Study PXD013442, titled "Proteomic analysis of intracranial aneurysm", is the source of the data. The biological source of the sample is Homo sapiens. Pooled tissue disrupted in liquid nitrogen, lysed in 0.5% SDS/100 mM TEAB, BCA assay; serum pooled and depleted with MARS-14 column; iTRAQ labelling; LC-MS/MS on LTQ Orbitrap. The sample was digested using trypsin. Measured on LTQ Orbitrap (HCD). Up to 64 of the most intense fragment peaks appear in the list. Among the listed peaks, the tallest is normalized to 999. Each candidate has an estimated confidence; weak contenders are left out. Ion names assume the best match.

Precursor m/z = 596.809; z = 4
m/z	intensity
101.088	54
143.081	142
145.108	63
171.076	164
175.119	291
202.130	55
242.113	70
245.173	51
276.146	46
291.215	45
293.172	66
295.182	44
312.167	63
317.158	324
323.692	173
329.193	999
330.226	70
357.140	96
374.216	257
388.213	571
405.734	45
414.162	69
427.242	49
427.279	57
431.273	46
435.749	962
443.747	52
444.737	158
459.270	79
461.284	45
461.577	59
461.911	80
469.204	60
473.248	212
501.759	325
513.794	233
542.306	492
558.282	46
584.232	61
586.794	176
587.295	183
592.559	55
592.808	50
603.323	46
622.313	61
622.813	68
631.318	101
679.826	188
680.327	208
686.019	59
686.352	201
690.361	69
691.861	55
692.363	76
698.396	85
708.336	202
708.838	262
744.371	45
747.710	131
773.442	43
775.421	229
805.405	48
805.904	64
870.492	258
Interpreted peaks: 175.119 (y1 +R), 329.193 (y3 +GP), 773.442 (y6 +GK[iTRAQ4plex]D), 870.492 (y7 +P), 435.749 (y7++), 513.794 (y9++ +GV), 691.861 (y13++), 461.577 (y13+++), 805.405 (y16++ +P[Oxidation]GG), 202.130 (b1 +[iTRAQ4plex]-G), 317.158 (b2 +D), 295.182 (b3++ +K[iTRAQ4plex]), 323.692 (b4++ +G), 775.421 (b5 +E), 388.213 (b5++), 444.737 (b6++ +P[Oxidation]), 473.248 (b7++ +G), 501.759 (b8++ +G), 558.282 (b9++ +P[Oxidation]), 586.794 (b10++ +G), 622.313 (b11++ +A), 679.826 (b12++ +D), 708.336 (b13++ +G), 686.019 (b18+++), 312.167 (y3-NH3), 592.559 (parent-NH3++++), 143.081 (int P[Oxidation]G-CO), 171.076 (int P[Oxidation]G), 242.113 (int P[Oxidation]GA), 330.226 (int K[iTRAQ4plex]G), 357.140 (int GEP[Oxidation]G), 414.162 (int P[Oxidation]GADG), 427.279 (int PGK[iTRAQ4plex]), 459.270 (int K[iTRAQ4plex]GE), 469.204 (int P[Oxidation]GGP[Oxidation]GA), 542.306 (int PGK[iTRAQ4plex]D), 145.108 (tag ion), 461.911 (y13+++ isotope), 587.295 (b10++ isotope), 592.808 (parent-NH3++++ isotope), 622.813 (b11++ isotope), 680.327 (b12++ isotope), 692.363 (y13++ isotope), 708.838 (b13++ isotope), 805.904 (y16++ isotope)
Candidate: [iTRAQ4plex]-GDK[iTRAQ4plex]GEP[Oxidation]GGP[Oxidation]GADGVPGK[iTRAQ4plex]DGPR
Confidence: 90%
Other contenders: none close
Formula: C91[13C]9H162N29[15N]3O35 | Calculated mass: 2383.2093 Da | Bond coverage: 17 of 20 | From protein: Collagen alpha-1(III) chain (COL3A1, P02461) | Location: 741-761 | Observed mass: 2383.207 Da | Residues whose order the peaks leave open: G16-D18, G19-P20